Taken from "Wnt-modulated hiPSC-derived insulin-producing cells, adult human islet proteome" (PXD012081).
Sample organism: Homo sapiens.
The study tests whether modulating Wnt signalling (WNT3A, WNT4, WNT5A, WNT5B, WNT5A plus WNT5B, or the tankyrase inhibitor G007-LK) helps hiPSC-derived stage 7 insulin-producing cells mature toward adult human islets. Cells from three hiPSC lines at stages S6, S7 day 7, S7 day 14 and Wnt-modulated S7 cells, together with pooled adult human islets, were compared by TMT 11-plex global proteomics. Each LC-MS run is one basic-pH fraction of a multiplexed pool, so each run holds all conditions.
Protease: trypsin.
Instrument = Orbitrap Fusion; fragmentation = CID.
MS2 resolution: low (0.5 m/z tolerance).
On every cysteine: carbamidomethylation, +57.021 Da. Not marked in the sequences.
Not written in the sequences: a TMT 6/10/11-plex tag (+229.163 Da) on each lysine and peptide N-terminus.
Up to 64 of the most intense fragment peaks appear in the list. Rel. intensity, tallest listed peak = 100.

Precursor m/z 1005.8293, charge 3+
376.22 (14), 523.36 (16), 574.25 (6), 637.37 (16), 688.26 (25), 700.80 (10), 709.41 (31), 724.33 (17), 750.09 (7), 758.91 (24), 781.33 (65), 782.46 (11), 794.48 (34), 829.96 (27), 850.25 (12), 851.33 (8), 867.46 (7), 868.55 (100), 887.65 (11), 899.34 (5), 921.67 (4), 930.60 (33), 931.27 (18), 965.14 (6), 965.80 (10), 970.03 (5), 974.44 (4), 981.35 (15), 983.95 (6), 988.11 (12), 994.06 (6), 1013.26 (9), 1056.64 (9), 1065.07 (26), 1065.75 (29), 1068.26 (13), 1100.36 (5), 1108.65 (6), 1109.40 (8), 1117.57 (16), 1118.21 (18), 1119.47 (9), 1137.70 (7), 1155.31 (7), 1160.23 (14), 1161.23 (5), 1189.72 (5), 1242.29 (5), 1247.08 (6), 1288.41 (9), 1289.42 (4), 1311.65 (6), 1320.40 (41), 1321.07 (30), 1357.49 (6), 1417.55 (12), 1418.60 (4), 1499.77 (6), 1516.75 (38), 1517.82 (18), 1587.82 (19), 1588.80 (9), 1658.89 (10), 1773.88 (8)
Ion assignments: 868.55: y6 | 781.33: y5 | 1320.40: b23++ | 1516.75: b11 | 794.48: b12++ | 930.60: b15++ | 709.41: b10++ | 1065.75: b18-H2O++ | 829.96: b13++ | 688.26: b4 | 758.91: b11++ | 1587.82: b12 | 1517.82: b11 13C | 1118.21: b19++ | 724.33: y4 | 523.36: y2 | 637.37: y3 | 981.35: y7 | 376.22: y1 | 850.25: y6-H2O | 1417.55: b10 | 782.46: y5 13C | 887.65: b14++ | 1658.89: b13 | 1288.41: b9 | 1013.26: b7 | 1588.80: b12 13C | 1773.88: b14 | 1499.77: y13 | 574.25: b3 | 1357.49: y11 | 1311.65: b23-H2O++ | 1247.08: b22++ | 899.34: b6 | 1418.60: b10 13C | 1289.42: b9 13C | 974.44: b16++
Best candidate: TNENPNNFQEVAADSSSISGSNFK
P(correct): 99%
Mods: only the fixed ones | Molecular formula: C122[13C]8H201N33[15N]2O47 | Precursor error: +1.2 ppm | Matched intensity: 73% | Bonds covered: 19 of 23 | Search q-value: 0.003 | Organism: Homo sapiens | Peptide ends: one end was not made by the enzyme